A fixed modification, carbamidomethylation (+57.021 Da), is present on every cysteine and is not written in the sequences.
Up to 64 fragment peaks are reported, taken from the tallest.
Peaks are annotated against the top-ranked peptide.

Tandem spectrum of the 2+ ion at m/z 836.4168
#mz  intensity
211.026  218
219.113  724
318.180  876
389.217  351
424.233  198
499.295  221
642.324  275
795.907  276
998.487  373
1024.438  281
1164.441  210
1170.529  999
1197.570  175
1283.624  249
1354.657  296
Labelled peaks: b2 = 219.113 | b3 = 318.180 | b4 = 389.217 | y13(2+) = 642.324 | y10 = 998.487 | y12 = 1170.529 | y13 = 1283.624 | y14 = 1354.657
Ranking:
#1 AFVAIGDGNGHCGLGVK	fairly high, 90%
Molecular formula: C72H114N22O22S
Calculated mass: 1670.8199 Da
Mass error: -0.5 ppm
Precursor neutral mass: 1670.819 Da

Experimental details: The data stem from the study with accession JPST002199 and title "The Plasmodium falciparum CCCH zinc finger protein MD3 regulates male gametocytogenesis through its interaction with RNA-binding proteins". Conditions of this sample: organism: Plasmodium falciparum. Cleavage enzyme: trypsin. The fragments were produced by HCD.